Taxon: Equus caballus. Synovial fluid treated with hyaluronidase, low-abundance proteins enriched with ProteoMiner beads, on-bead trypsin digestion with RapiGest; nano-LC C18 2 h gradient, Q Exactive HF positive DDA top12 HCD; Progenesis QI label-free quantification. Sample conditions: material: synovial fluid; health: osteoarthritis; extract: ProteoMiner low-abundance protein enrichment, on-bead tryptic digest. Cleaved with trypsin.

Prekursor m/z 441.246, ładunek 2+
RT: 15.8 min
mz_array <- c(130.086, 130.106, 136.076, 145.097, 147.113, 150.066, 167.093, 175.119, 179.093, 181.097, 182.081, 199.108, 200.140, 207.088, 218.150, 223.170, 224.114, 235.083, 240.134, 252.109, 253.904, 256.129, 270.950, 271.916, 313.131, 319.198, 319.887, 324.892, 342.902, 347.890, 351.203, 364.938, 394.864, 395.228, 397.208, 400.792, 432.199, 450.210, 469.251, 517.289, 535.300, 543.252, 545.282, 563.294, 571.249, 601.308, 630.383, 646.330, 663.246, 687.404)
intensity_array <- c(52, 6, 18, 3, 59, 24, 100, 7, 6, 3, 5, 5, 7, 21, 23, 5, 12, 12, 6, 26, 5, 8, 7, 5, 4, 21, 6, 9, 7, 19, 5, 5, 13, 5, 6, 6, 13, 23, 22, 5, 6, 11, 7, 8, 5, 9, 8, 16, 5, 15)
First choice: [Carbamidomethyl]-HGPTITAK - 80%; else H[Carbamidomethyl]GPTITAK - 10%
Protein match: Protein AMBP (AMBP, A0A5F5PEG5)
Peak identities under the best match:
- 167.093: a1
- 147.113: y1
- 130.086: y1-NH3
- 252.109: b2
- 218.150: y2
- 450.210: b4
- 319.198: y3
- 646.330: b6-H2O
- 687.404: y7
- 432.199: b4-H2O
- 224.114: a2
- 256.129: internal GPT
- 630.383: y6
- 563.294: b5
- 545.282: b5-H2O
- 200.140: y2-H2O
- 535.300: a5
- 199.108: internal PT
- 181.097: internal PT-H2O